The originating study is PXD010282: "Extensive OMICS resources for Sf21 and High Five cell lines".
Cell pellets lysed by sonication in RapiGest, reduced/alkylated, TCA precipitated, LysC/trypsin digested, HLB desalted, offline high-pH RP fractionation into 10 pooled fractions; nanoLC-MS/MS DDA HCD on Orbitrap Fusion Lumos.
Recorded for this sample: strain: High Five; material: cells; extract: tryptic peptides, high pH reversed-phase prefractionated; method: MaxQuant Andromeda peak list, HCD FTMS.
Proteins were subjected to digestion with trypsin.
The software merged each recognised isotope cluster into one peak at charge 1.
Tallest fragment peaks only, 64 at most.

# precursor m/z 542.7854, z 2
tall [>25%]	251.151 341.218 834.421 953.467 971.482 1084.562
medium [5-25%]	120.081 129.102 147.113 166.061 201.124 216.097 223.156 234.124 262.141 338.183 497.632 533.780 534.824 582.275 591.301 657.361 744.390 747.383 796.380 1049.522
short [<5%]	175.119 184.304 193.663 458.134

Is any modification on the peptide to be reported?
No reportable modification.

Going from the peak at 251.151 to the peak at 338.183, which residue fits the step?
They sit 87.032 apart, and that matches serine (S) (residue mass 87.032).

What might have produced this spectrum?
1. LHSGVSLEDK	confident, 99%

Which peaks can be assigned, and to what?
mz,ion
129.102,y1-H2O
147.113,y1
201.124,int SL
223.156,a2
251.151,b2
262.141,y2
338.183,b3
533.780,prec-H2O 2+
591.301,y5
747.383,y7
834.421,y8
953.467,y9-H2O
971.482,y9
1084.562,prec

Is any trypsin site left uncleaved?
No missed sites.

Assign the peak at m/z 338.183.
The peak at m/z 338.183 is b3: the first 3 residues (LHS), charge 1+.

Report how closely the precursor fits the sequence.
Against the calculated m/z of 542.7853, the error is +0.2 ppm.

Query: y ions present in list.
y1, y2, y5, y7, y8 and y9.